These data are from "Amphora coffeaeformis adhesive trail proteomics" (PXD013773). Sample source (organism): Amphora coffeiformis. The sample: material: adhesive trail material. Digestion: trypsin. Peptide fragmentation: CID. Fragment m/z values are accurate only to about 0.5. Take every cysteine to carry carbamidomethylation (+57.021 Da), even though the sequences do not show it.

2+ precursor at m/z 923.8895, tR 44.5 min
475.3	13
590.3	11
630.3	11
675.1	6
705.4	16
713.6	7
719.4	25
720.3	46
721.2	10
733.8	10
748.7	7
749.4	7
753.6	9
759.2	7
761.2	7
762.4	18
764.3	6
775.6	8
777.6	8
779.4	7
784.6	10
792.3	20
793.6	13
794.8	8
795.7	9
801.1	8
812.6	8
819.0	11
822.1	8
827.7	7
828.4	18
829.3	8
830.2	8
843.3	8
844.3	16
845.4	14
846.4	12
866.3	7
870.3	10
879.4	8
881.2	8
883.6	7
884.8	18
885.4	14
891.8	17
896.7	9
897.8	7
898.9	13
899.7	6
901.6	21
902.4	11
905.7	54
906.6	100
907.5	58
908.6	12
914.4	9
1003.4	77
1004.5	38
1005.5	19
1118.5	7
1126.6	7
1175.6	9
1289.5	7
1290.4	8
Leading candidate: CLGNNNGNPNSDDNSVR
Estimated probability: 90%
Molecular formula: C69H111N27O31S
Monoisotopic mass: 1845.7660 Da
Share of listed intensity explained: 36%
Bond coverage: 7 of 16
Protein: VWFD domain-containing protein (A0A516EZ46)
Protein positions: 85-101
Measured neutral mass: 1845.764 Da
Order not shown by the fragments: C1-G3, N4-N8, N14-R17
Fragment matches: y8 (906.6) | y9 (1003.4) | y8 13C (907.5) | y9 13C (1004.5) | y7 (792.3) | b8 (844.3) | y6 (705.4) | y4 (475.3) | y5 (590.3) | y14 2+ (759.2)